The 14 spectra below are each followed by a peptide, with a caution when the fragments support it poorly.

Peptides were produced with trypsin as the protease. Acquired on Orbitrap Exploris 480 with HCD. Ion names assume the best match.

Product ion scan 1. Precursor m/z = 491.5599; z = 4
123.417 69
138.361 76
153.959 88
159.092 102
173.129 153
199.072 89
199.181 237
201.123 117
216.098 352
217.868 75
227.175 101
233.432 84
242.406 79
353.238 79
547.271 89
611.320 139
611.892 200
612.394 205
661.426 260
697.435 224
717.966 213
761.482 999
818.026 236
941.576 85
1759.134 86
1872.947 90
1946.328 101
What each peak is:
* 611.892 = y10^2+
* 661.426 = y11^2+
* 717.966 = y12^2+
* 761.482 = y13^2+
* 818.026 = y14^2+
* 216.098 = b2
* 199.072 = b2-NH3
* 173.129 = int IS-CO
* 199.181 = int II-CO
* 201.123 = int IS
* 227.175 = int II
* 612.394 = y10^2+ 13C
Putative peptide: SQIISIVPRNIVNRILK
Confidence: very likely
Precursor error: +0.1 ppm

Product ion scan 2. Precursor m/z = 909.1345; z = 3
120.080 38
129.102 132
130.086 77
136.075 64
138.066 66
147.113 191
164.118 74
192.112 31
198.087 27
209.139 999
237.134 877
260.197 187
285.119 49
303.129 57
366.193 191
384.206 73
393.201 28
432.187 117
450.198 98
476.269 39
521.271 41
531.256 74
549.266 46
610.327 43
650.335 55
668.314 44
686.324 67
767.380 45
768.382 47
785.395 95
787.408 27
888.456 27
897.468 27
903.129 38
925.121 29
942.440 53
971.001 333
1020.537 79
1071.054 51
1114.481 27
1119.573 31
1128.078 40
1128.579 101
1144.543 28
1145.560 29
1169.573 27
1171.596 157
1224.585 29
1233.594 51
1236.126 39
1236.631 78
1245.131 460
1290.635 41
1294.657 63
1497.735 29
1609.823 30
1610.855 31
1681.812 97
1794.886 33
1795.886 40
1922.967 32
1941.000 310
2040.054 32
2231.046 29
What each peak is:
* 147.113 = y1
* 260.197 = y2
* 476.269 = y4
* 650.335 = y6
* 942.440 = y8
* 1114.481 = y10
* 1609.823 = y14
* 1941.000 = y17
* 971.001 = y17^2+
* 2040.054 = y18
* 1020.537 = y18^2+
* 1071.054 = y19^2+
* 1128.078 = y20^2+
* 1171.596 = y21^2+
* 1245.131 = y22^2+
* 1294.657 = y23^2+
* 237.134 = b2
* 384.206 = b3
* 686.324 = b6
* 785.395 = b7
* 393.201 = b7^2+
* 1233.594 = b22^2+
* 129.102 = y1-H2O
* 130.086 = y1-NH3
* 1922.967 = y17-H2O
* 1119.573 = y20-NH3^2+
* 1236.126 = y22-H2O^2+
* 1236.631 = y22-NH3^2+
* 366.193 = b3-H2O
* 668.314 = b6-H2O
* 767.380 = b7-H2O
* 1224.585 = b22-H2O^2+
* 209.139 = a2
* 903.129 = precursor-H2O^3+
* 285.119 = int SNT-H2O
* 303.129 = int SNT
* 450.198 = int FSNT
* 120.080 = imm(F)
* 136.075 = imm(Y)
* 1128.579 = y20^2+ 13C
Putative peptide: HVFSNTVPAYLLIRGDYESSSELK
Confidence: near certain
Precursor error: +2.1 ppm

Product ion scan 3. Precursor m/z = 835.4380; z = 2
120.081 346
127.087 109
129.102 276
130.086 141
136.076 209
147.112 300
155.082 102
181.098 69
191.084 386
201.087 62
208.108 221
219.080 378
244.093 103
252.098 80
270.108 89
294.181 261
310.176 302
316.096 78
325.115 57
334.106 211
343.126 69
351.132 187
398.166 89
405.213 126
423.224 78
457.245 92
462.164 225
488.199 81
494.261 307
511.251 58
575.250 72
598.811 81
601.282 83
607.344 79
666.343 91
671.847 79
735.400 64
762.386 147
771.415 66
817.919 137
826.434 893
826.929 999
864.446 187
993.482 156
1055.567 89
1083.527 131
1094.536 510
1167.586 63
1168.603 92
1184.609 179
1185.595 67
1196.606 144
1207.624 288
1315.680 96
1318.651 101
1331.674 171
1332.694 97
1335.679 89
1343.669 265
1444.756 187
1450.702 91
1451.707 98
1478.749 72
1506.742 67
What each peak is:
* 147.112 = y1
* 310.176 = y2
* 457.245 = y3
* 1055.567 = y8
* 1184.609 = y9
* 1331.674 = y10
* 666.343 = y10^2+
* 1444.756 = y11
* 771.415 = y12^2+
* 762.386 = b12^2+
* 129.102 = y1-H2O
* 130.086 = y1-NH3
* 1167.586 = y9-NH3
* 208.108 = b2-H2O
* 1083.527 = b9-NH3
* 1196.606 = b10-NH3
* 598.811 = b10-NH3^2+
* 1343.669 = b11-NH3
* 671.847 = b11-H2O^2+
* 1506.742 = b12-NH3
* 826.434 = precursor-H2O^2+
* 826.929 = precursor-NH3^2+
* 120.081 = imm(F)
* 136.076 = imm(Y)
Putative peptide: QPLFETNRNLFYK
Confidence: near certain
Precursor error: -0.6 ppm

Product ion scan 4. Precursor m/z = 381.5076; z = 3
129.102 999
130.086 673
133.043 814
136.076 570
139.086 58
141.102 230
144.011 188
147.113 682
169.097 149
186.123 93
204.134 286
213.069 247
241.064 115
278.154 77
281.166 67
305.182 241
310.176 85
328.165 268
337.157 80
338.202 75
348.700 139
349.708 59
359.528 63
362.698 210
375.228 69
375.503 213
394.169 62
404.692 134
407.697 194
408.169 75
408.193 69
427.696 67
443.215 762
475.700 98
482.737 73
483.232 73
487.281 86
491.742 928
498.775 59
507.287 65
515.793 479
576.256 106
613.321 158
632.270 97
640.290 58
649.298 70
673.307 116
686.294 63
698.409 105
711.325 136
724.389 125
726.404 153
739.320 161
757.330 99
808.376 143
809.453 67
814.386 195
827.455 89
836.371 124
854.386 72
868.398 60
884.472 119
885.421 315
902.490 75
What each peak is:
* 147.113 = y1
* 310.176 = y2
* 814.386 = y6
* 407.697 = y6^2+
* 885.421 = y7
* 443.215 = y7^2+
* 491.742 = y8^2+
* 328.165 = y8^3+
* 129.102 = y1-H2O
* 130.086 = y1-NH3
* 868.398 = y7-NH3
* 482.737 = y8-H2O^2+
* 483.232 = y8-NH3^2+
* 408.169 = b7-H2O^2+
* 133.043 = a1
* 375.503 = precursor-H2O^3+
* 141.102 = int PA-CO
* 169.097 = int PA
* 673.307 = int PAC[Carbamidomethyl]RTS
* 136.076 = imm(Y)
Putative peptide: C[Carbamidomethyl]PAC[Carbamidomethyl]RTSYK
Confidence: near certain
Precursor error: +0.1 ppm

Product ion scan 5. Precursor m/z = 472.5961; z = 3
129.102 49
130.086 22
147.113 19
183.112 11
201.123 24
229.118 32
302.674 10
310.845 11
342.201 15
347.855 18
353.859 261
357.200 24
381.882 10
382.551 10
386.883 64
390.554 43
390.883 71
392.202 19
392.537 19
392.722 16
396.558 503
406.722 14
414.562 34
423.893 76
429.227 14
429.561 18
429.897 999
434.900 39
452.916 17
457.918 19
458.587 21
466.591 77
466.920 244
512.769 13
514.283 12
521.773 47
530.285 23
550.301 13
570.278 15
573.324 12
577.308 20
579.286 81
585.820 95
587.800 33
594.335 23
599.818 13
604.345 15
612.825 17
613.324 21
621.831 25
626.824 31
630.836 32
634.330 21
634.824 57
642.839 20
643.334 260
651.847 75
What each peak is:
* 147.113 = y1
* 604.345 = y5
* 302.674 = y5^2+
* 594.335 = y10^2+
* 396.558 = y10^3+
* 651.847 = y11^2+
* 434.900 = y11^3+
* 229.118 = b2
* 342.201 = b6^2+
* 406.722 = b7^2+
* 129.102 = y1-H2O
* 130.086 = y1-NH3
* 550.301 = y9-NH3^2+
* 585.820 = y10-NH3^2+
* 642.839 = y11-H2O^2+
* 643.334 = y11-NH3^2+
* 626.824 = b11-NH3^2+
* 201.123 = a2
* 466.591 = precursor-H2O^3+
* 466.920 = precursor-NH3^3+
Putative peptide: IDAARRETRAEK
Confidence: very likely
Precursor error: +1.7 ppm

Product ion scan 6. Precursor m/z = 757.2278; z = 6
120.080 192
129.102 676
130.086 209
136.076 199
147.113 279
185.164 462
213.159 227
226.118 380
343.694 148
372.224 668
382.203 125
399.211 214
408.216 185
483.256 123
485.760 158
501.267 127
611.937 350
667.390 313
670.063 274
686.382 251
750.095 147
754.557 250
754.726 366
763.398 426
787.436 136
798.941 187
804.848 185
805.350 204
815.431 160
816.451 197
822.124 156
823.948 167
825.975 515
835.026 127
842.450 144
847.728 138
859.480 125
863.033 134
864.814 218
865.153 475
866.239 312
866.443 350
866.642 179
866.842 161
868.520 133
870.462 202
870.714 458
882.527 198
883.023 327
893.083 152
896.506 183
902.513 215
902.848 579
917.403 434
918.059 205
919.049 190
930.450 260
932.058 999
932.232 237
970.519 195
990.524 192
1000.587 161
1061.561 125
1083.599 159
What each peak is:
* 147.113 = y1
* 372.224 = y3
* 501.267 = y4
* 686.382 = y6
* 343.694 = y6^2+
* 815.431 = y7
* 408.216 = y7^2+
* 930.450 = y8
* 804.848 = y14^2+
* 917.403 = y16^2+
* 611.937 = y16^3+
* 213.159 = b2
* 825.975 = b15^2+
* 882.527 = b16^2+
* 932.058 = b17^2+
* 1000.587 = b18^2+
* 667.390 = b18^3+
* 750.095 = b20^3+
* 822.124 = b22^3+
* 864.814 = b23^3+
* 902.513 = b24^3+
* 129.102 = y1-H2O
* 130.086 = y1-NH3
* 483.256 = y4-H2O
* 399.211 = y7-H2O^2+
* 185.164 = a2
* 226.118 = int PQ
* 120.080 = imm(F)
* 805.350 = y14^2+ 13C
* 865.153 = b23^3+ 13C
* 883.023 = b16^2+ 13C
* 902.848 = b24^3+ 13C
Putative peptide: LVITARSIAIMRPNNLVHFTESKLPQMETEGMDEGKEPQK
Confidence: very likely
Precursor error: +2.2 ppm

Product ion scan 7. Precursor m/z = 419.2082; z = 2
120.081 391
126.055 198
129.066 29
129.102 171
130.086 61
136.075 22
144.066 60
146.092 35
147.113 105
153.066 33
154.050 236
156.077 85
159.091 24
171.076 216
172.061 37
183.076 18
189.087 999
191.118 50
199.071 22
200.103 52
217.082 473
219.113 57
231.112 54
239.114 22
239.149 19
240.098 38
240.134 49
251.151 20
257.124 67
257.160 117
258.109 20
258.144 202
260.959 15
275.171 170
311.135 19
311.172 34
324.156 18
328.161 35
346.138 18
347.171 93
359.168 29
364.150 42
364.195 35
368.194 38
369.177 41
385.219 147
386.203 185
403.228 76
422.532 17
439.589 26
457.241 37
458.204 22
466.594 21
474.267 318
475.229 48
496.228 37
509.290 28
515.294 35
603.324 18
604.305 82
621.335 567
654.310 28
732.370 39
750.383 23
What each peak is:
* 147.113 = y1
* 275.171 = y2
* 403.228 = y3
* 474.267 = y4
* 621.335 = y5
* 311.172 = y5^2+
* 750.383 = y6
* 217.082 = b2
* 364.150 = b3
* 129.102 = y1-H2O
* 130.086 = y1-NH3
* 257.160 = y2-H2O
* 258.144 = y2-NH3
* 385.219 = y3-H2O
* 386.203 = y3-NH3
* 457.241 = y4-NH3
* 604.305 = y5-NH3
* 732.370 = y6-H2O
* 199.071 = b2-H2O
* 346.138 = b3-H2O
* 189.087 = a2
* 191.118 = int FA-CO
* 200.103 = int AQ
* 219.113 = int FA
* 257.124 = int QQ
* 328.161 = int AQQ
* 347.171 = int FAQ
* 475.229 = int FAQQ
* 120.081 = imm(F)
Putative peptide: SEFAQQK
Confidence: near certain
Precursor error: -1.2 ppm

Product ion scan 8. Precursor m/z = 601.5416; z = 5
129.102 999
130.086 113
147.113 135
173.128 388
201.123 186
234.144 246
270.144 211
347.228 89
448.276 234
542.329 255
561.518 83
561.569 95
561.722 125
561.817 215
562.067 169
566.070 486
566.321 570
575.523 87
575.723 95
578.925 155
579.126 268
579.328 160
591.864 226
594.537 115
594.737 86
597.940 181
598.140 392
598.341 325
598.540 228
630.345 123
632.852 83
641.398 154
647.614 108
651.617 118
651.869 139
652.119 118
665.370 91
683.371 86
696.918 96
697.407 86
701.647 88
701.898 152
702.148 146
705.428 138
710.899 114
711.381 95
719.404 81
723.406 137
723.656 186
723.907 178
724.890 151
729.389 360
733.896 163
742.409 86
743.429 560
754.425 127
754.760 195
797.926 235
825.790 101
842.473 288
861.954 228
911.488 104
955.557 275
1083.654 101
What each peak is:
* 147.113 = y1
* 234.144 = y2
* 347.228 = y3
* 448.276 = y4
* 729.389 = y7
* 842.473 = y8
* 955.557 = y9
* 1083.654 = y10
* 542.329 = y10^2+
* 591.864 = y11^2+
* 641.398 = y12^2+
* 705.428 = y13^2+
* 754.425 = y20^3+
* 825.790 = y22^3+
* 561.518 = y25^5+
* 578.925 = y26^5+
* 201.123 = b2
* 743.429 = b7
* 632.852 = b11^2+
* 683.371 = b12^2+
* 733.896 = b13^2+
* 797.926 = b14^2+
* 861.954 = b15^2+
* 911.488 = b16^2+
* 129.102 = y1-H2O
* 130.086 = y1-NH3
* 711.381 = y7-H2O
* 696.918 = y13-NH3^2+
* 270.144 = b3-H2O
* 724.890 = b13-H2O^2+
* 173.128 = a2
* 597.940 = precursor-H2O^5+
* 598.140 = precursor-NH3^5+
* 561.722 = y25^5+ 13C
* 579.126 = y26^5+ 13C
* 579.328 = y26^5+ 13C2
* 598.341 = precursor-NH3^5+ 13C
* 598.540 = precursor-NH3^5+ 13C2
* 754.760 = y20^3+ 13C
Putative peptide: LSSIKVDTRYTTTQQVVKLIGSHTISK
Confidence: near certain
Precursor error: -1.6 ppm

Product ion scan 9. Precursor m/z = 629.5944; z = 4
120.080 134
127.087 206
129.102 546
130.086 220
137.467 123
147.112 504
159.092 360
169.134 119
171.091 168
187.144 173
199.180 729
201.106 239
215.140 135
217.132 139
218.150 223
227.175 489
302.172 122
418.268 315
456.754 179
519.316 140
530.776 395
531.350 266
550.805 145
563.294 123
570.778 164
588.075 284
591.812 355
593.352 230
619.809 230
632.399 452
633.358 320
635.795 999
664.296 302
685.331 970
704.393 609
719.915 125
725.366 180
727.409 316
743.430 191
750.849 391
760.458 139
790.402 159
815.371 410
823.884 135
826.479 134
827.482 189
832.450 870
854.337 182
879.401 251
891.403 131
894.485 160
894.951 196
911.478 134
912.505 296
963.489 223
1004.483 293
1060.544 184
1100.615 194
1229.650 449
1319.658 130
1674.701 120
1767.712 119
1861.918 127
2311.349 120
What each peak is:
* 147.112 = y1
* 519.316 = y5
* 633.358 = y6
* 704.393 = y7
* 832.450 = y8
* 963.489 = y9
* 1060.544 = y10
* 530.776 = y10^2+
* 227.175 = b2
* 1100.615 = b11
* 550.805 = b11^2+
* 129.102 = y1-H2O
* 130.086 = y1-NH3
* 199.180 = a2
* 302.172 = int LST
Putative peptide: ILSTQSVGARSLLEPMQANASTIK
Confidence: very likely
Precursor error: +0.4 ppm

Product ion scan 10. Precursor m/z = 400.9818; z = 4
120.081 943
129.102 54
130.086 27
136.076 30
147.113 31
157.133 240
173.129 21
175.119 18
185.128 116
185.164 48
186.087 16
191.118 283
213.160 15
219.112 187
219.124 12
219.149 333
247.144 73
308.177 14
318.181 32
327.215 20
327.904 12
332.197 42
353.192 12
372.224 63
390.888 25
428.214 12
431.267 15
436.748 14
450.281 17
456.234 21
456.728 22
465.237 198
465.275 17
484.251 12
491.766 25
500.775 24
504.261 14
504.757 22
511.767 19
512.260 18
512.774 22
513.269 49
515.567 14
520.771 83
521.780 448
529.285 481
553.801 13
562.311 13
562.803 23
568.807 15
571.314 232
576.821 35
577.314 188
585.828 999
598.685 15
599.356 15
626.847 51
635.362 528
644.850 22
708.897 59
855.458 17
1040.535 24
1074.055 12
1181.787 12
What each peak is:
* 147.113 = y1
* 450.281 = y3
* 372.224 = y5^2+
* 436.748 = y6^2+
* 500.775 = y7^2+
* 529.285 = y8^2+
* 353.192 = y8^3+
* 585.828 = y9^2+
* 390.888 = y9^3+
* 635.362 = y10^2+
* 708.897 = y11^2+
* 185.128 = b2
* 332.197 = b3
* 431.267 = b4
* 129.102 = y1-H2O
* 130.086 = y1-NH3
* 855.458 = y6-NH3
* 491.766 = y7-H2O^2+
* 1040.535 = y8-NH3
* 520.771 = y8-NH3^2+
* 576.821 = y9-H2O^2+
* 577.314 = y9-NH3^2+
* 626.847 = y10-NH3^2+
* 157.133 = a2
* 185.164 = int VL-CO
* 186.087 = int GQ
* 191.118 = int AF-CO
* 213.160 = int VL
* 219.112 = int AF
* 219.149 = int FV-CO
* 247.144 = int FV
* 318.181 = int AFV
* 428.214 = int LGQE
* 120.081 = imm(F)
Putative peptide: LAFVLGQERHFRK
Confidence: near certain
Precursor error: -1.1 ppm

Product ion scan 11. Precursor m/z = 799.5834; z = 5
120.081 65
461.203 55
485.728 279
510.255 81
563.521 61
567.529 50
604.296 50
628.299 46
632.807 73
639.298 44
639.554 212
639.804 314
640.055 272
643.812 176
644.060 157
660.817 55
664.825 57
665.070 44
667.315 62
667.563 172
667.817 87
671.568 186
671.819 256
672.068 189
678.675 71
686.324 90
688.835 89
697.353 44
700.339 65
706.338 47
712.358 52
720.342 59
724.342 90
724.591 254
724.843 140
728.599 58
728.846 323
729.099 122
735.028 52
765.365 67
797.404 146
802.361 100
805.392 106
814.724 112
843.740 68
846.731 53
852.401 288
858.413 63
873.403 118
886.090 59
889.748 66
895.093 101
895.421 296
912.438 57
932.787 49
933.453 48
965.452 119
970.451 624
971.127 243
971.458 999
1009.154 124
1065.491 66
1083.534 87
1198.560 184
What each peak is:
* 510.255 = y4
* 639.298 = y5
* 802.361 = y6
* 873.403 = y7
* 970.451 = y8
* 485.728 = y8^2+
* 1083.534 = y9
* 1198.560 = y10
* 797.404 = b6
* 912.438 = b7
* 686.324 = b11^2+
* 765.365 = b19^3+
* 852.401 = b21^3+
* 895.093 = b22^3+
* 932.787 = b23^3+
* 971.127 = b24^3+
* 461.203 = int PAYE
* 120.081 = imm(F)
* 895.421 = b22^3+ 13C
Putative peptide: FQIHRDDRSTDRLPSAHTC[Carbamidomethyl]FNQLDLPAYESFEK
Confidence: very likely
Precursor error: -1.4 ppm

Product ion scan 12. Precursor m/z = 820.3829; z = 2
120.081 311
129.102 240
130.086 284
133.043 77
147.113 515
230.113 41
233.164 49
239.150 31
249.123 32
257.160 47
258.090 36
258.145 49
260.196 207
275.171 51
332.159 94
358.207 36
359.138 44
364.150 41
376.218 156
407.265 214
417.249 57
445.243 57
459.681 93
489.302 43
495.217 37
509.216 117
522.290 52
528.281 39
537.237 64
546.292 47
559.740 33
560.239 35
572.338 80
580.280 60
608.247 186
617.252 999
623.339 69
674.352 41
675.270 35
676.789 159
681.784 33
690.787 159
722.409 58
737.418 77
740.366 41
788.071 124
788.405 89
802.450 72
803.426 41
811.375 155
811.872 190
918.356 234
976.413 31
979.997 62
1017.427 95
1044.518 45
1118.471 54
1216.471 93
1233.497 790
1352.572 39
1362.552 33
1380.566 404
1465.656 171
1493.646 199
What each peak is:
* 147.113 = y1
* 260.196 = y2
* 407.265 = y3
* 522.290 = y4
* 623.339 = y5
* 722.409 = y6
* 740.366 = y12^2+
* 258.090 = b2
* 359.138 = b3
* 675.270 = b5
* 918.356 = b7
* 459.681 = b7^2+
* 1017.427 = b8
* 509.216 = b8^2+
* 1118.471 = b9
* 559.740 = b9^2+
* 1233.497 = b10
* 617.252 = b10^2+
* 1380.566 = b11
* 690.787 = b11^2+
* 1493.646 = b12
* 129.102 = y1-H2O
* 130.086 = y1-NH3
* 1216.471 = b10-NH3
* 608.247 = b10-H2O^2+
* 1362.552 = b11-H2O
* 681.784 = b11-H2O^2+
* 133.043 = a1
* 1352.572 = a11
* 1465.656 = a12
* 811.375 = precursor-H2O^2+
* 811.872 = precursor-NH3^2+
* 364.150 = int TDF
* 120.081 = imm(F)
* 560.239 = b9^2+ 13C
Putative peptide: C[Carbamidomethyl]PTC[Carbamidomethyl]RQDVTDFIK
Confidence: near certain
Precursor error: +1.1 ppm

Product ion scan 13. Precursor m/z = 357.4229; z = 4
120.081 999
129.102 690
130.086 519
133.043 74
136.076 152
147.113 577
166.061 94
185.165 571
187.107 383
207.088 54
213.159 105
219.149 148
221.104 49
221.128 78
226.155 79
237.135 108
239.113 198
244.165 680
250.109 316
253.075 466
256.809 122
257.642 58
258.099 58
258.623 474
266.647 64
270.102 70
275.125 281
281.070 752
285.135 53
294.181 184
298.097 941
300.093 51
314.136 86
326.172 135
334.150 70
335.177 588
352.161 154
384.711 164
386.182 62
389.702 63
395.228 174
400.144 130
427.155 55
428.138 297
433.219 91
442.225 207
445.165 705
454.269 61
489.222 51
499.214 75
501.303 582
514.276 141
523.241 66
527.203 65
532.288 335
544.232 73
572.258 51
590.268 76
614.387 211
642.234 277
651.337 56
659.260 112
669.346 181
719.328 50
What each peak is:
* 147.113 = y1
* 294.181 = y2
* 395.228 = y3
* 532.288 = y4
* 266.647 = y4^2+
* 669.346 = y5
* 335.177 = y5^2+
* 384.711 = y6^2+
* 256.809 = y6^3+
* 442.225 = y7^2+
* 298.097 = b2
* 445.165 = b3
* 544.232 = b4
* 659.260 = b5
* 129.102 = y1-H2O
* 130.086 = y1-NH3
* 514.276 = y4-H2O
* 257.642 = y4-H2O^2+
* 651.337 = y5-H2O
* 326.172 = y5-H2O^2+
* 433.219 = y7-H2O^2+
* 427.155 = b3-H2O
* 133.043 = a1
* 270.102 = a2
* 221.104 = int HT-H2O
* 237.135 = int VH
* 239.113 = int HT
* 275.125 = int HH
* 285.135 = int HF
* 352.161 = int DVH
* 386.182 = int HTF
* 489.222 = int DVHH
* 523.241 = int HHTF
* 120.081 = imm(F)
Putative peptide: C[Carbamidomethyl]HFVDVHHTFK
Confidence: near certain
Precursor error: +0.9 ppm

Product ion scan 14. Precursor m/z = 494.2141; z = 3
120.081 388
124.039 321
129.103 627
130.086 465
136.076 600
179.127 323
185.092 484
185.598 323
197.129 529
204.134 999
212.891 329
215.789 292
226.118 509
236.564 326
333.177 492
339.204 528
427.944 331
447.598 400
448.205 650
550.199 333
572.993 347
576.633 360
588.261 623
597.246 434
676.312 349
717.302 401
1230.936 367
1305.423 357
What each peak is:
* 204.134 = y2
* 333.177 = y3
* 448.205 = y4
* 339.204 = b3
* 129.103 = y1-H2O
* 130.086 = y1-NH3
* 588.261 = y6-CH4SO
* 717.302 = y7-CH4SO
Putative peptide: LPQMETEGM[Oxidation]DEGK
Confidence: toss-up
Not ruled out: LPQM[Oxidation]ETEGMDEGK - long shot
The doubt is over which residue is modified.